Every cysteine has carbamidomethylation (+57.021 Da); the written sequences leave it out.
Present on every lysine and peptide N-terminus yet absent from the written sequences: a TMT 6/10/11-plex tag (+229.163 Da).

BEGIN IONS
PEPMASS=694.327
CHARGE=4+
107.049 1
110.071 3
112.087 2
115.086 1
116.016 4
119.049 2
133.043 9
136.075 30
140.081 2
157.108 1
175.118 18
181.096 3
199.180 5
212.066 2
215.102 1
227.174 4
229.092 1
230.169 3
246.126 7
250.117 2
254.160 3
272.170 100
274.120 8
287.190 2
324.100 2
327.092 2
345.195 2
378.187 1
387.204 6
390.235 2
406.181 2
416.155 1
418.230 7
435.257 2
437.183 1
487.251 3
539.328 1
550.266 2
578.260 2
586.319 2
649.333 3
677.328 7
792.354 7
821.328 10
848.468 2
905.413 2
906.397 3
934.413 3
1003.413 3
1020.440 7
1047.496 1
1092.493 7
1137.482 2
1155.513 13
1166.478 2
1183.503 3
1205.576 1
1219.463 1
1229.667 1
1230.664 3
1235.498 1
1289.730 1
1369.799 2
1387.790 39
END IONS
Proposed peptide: GMCVDNNYCLLLPNGHYHDPR (high)
Modified residues: only the fixed ones | Calculated monoisotopic mass: 2773.2726 Da | Matched intensity: 74% | Bond coverage: 12 of 20 | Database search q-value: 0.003 | Precursor neutral mass: 2773.279 Da | Order not fixed by the main ion series: C9-L11, P13-D19
Identified fragments: y1 at 175.118, y2 at 272.170, y9 at 1092.493, y10 at 1205.576, b1 at 287.190, b2 at 418.230, b3 at 578.260, b4 at 677.328, b5 at 792.354, b6 at 906.397, b7 at 1020.440, b8 at 1183.503, y1-H2O at 157.108, y2-H2O at 254.160, b7-NH3 at 1003.413, b8-NH3 at 1166.478, a2 at 390.235, a3 at 550.266, a4 at 649.333, a8 at 1155.513, internal-LL-CO at 199.180, internal-VD at 215.102, internal-LL at 227.174, internal-NN at 229.092, internal-CL-CO at 246.126, internal-CL at 274.120, internal-YC at 324.100, internal-CLL at 387.204, internal-PNGH at 406.181, internal-YHD at 416.155, internal-YCL at 437.183, immonium H at 110.071, immonium R-NH3 at 112.087, immonium C(cam) at 133.043, immonium Y at 136.075, whole tag at 230.169

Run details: Sample from Nematostella vectensis. The sample: material: decellularized mesoglea (extracellular matrix). Enzyme: trypsin. Mass spectrometer: Q Exactive.